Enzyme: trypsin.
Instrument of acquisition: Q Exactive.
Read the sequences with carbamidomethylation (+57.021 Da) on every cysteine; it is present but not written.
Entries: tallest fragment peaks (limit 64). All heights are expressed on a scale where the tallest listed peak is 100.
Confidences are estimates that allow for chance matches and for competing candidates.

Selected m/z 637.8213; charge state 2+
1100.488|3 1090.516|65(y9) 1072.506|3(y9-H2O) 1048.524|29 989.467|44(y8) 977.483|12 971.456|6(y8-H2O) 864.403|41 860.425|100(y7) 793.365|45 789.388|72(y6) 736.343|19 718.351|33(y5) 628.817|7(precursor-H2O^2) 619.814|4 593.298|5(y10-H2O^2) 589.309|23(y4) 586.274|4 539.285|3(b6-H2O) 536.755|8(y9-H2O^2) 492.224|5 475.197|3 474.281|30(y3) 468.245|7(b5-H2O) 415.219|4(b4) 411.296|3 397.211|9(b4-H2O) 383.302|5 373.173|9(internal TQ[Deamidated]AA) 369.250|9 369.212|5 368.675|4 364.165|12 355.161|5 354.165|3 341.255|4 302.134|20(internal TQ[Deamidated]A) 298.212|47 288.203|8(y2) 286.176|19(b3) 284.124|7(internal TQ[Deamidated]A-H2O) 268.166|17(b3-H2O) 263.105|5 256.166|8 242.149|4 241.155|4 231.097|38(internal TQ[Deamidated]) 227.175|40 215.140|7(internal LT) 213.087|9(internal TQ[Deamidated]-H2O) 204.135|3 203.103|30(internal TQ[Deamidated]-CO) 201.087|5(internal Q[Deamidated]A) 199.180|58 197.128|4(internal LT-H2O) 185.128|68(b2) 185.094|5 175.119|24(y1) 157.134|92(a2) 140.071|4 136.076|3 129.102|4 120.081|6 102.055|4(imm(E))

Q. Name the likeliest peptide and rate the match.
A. ALTQ[Deamidated]AAEDWLR
Reliability: 0.99